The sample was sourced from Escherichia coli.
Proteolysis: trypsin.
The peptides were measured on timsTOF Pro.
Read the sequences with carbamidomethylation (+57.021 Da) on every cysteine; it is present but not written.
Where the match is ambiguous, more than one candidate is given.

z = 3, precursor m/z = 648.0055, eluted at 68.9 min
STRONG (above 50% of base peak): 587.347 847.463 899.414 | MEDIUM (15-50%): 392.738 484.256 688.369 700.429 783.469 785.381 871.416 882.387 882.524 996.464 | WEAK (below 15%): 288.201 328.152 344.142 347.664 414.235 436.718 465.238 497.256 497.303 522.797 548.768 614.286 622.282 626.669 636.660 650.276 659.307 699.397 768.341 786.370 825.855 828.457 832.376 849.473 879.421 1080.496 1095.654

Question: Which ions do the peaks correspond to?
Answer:
847.463 → y7
899.414 → b8
587.347 → y5
996.464 → b9
700.429 → y6
785.381 → b7
882.387 → b8-NH3
783.469 → y7-CH4SO
871.416 → a8
768.341 → b7-NH3
626.669 → p-CH4SO³⁺
288.201 → y2

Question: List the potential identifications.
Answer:
  RTPEVSDNPVM[+15.9949]IGELLR (almost certain)